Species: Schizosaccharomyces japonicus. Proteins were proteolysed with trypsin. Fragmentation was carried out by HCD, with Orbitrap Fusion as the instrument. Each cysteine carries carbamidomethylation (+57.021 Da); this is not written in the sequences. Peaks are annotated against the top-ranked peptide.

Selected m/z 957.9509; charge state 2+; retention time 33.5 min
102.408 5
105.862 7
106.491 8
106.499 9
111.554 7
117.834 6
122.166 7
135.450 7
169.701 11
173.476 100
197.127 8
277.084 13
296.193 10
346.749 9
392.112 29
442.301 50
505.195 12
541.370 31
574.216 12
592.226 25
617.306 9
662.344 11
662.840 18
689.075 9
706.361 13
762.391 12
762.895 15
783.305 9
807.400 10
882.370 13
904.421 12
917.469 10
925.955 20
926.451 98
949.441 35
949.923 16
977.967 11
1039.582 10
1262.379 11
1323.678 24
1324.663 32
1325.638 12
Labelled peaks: 442.30: y4, 541.37: y5 +V, 1323.68: y12, 662.34: y12²⁺, 762.39: y14²⁺ +LS, 277.08: b2 +M[Oxidation]E, 392.11: b3 +D, 505.20: b4 +L, 592.23: b5 +S, 574.22: b5-H2O, 925.96: prec-CH4SO²⁺, 949.44: prec-NH3²⁺, 662.84: y12²⁺ 13C, 762.90: y14²⁺ 13C
First choice: M[Oxidation]EDLSPSTHNMDVPVVK - 0.90
PTMs: oxidation on M1
Molecular formula: C80H131N21O29S2
Error: +0.5 ppm
Matched intensity: 40%
Bond coverage: 6 of 16
Protein: Eukaryotic translation initiation factor 5A (tif51, B6K1S7)
Location: 70-86
Protein's organism: Schizosaccharomyces japonicus